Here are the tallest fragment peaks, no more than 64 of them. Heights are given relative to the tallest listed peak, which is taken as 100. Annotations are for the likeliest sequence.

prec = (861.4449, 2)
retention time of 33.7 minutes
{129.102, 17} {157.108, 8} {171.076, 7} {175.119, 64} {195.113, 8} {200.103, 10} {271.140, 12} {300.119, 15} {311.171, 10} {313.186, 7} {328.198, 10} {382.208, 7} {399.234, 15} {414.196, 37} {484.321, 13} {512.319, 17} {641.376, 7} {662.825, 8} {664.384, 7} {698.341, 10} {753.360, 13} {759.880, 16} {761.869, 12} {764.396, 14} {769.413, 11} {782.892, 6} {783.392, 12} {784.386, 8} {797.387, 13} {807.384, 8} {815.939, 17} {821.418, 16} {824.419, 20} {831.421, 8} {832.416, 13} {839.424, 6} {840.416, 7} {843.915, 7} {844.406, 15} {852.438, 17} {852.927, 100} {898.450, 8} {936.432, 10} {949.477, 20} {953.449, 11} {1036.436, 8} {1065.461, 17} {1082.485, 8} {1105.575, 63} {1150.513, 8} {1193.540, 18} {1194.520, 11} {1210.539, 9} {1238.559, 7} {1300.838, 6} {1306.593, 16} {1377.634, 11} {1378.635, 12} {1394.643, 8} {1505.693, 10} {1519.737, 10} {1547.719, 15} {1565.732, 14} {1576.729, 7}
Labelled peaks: 157.11 is y1-H2O+; 175.12 is y1+; 200.10 is internal AQ; 271.14 is internal AQA; 311.17 is b3-NH3+; 313.19 is internal QAL; 328.20 is b3+; 382.21 is b4-NH3+; 399.23 is b4+; 484.32 is a5+; 512.32 is b5+; 664.38 is y5+; 753.36 is y12-NH3++; 761.87 is y12++; 769.41 is b7+; 797.39 is y13++; 807.38 is y6-NH3+; 824.42 is y6+; 852.44 is prec-H2O++; 852.93 is prec-NH3++; 898.45 is b8+; 936.43 is y7-NH3+; 953.45 is y7+; 1065.46 is y8-NH3+; 1082.49 is y8+; 1193.54 is y9-NH3+; 1210.54 is y9+; 1306.59 is y10-NH3+; 1377.63 is y11-NH3+; 1378.64 is y11-NH3+ isotope; 1505.69 is y12-NH3+; 1576.73 is y13-NH3+
Best candidate: KAQALQEEC[Carbamidomethyl]GYLRR
Probability: 99%
Theoretical neutral mass: 1720.8679 Da
Mass error: +4.3 ppm
Intensity explained: 54%
Backbone bonds with an ion: 10 of 13
Species: Homo sapiens
Stretches of unproven order: G10-R13

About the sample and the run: The biological material was derived from Homo sapiens. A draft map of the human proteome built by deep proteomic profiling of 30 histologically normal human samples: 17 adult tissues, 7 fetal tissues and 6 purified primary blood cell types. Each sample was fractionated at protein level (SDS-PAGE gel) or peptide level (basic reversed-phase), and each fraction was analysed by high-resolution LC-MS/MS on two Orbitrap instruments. Experimental condition: clinical group: histologically normal; time: adult; material: spinal cord; extract: basic reversed-phase peptide fractionation; method: basic reversed-phase fractionation, LTQ Orbitrap Elite; fraction: 23. Digest: trypsin. MS/MS fragmentation: HCD.